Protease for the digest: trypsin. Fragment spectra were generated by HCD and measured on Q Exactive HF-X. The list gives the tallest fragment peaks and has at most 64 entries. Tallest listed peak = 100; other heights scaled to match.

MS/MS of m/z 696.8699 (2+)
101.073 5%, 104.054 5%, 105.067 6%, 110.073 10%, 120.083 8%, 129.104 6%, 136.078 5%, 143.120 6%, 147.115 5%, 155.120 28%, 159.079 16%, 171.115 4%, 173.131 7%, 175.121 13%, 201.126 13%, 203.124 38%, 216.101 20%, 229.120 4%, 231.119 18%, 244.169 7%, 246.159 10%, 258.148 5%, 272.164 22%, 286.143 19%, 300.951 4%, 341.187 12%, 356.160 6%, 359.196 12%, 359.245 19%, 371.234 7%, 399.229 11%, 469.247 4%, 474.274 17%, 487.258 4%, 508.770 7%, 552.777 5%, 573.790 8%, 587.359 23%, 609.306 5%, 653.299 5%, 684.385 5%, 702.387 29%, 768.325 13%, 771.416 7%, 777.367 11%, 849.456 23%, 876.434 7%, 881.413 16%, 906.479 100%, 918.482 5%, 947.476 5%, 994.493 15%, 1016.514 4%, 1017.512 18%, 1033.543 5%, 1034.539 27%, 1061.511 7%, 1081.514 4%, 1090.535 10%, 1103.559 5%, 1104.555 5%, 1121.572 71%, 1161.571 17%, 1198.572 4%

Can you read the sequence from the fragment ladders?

The precursor appears at m/z 696.8699 with charge 2+; its neutral mass is 1391.725 Da.

y series, read from the C-terminus, beginning at water plus a proton (19.018):
y1 175.121: +156.103 = R
y2 246.159: +71.038 = A
y3 359.245: +113.086 = L/I
y4 474.274: +115.029 = D
y5 587.359: +113.085 = L/I
y6 702.387: +115.028 = D
y7 849.456: +147.069 = F
y8 906.479: +57.023 = G
y9 1034.539: +128.060 = Q
y10 1121.572: +87.033 = S
The last y ion falls 271.16 short of MH+, which corresponds to a gap, not read here

b series, N-terminal end first, starting from the mass of a proton (1.007):
b2 159.079: +158.072 = a gap that may be A + S, or G + T (this step gives no order)
b3 272.164: +113.085 = L/I
b4 359.196: +87.032 = S
b5 487.258: +128.062 = Q

These steps get as far as [158.072]LSQGFDLDLAR, leaving the gaps open. I and L are not distinguished.

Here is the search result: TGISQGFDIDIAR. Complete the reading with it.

158.072 Da is TG, whose residues add up to 158.069.
Total: 1391.704 Da calculated, 1391.725 Da from the precursor.

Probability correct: 99%
Marked peaks: [(175.121, "y1"), (246.159, "y2"), (359.245, "y3"), (474.274, "y4"), (587.359, "y5"), (702.387, "y6"), (849.456, "y7"), (906.479, "y8"), (1034.539, "y9"), (1121.572, "y10"), (159.079, "b2"), (272.164, "b3"), (359.196, "b4"), (487.258, "b5"), (1017.512, "y9-NH3"), (508.770, "y9-H2O 2+"), (1103.559, "y10-H2O"), (1104.555, "y10-NH3"), (552.777, "y10-NH3 2+"), (341.187, "b4-H2O"), (469.247, "b5-H2O"), (244.169, "a3"), (143.120, "internal-GI-CO"), (171.115, "internal-GI"), (173.131, "internal-IS-CO"), (201.126, "internal-IS"), (216.101, "internal-SQ"), (229.120, "internal-DI"), (258.148, "internal-GIS"), (101.073, "imm. Q"), (120.083, "imm. F")]
Likely also present: VMAGDFSAGFYVK/2 at m/z 696.35, with y1 147.115, b2 231.119, y6 684.385, y7 771.416, y8 918.482, y10 1090.535, y11 1161.571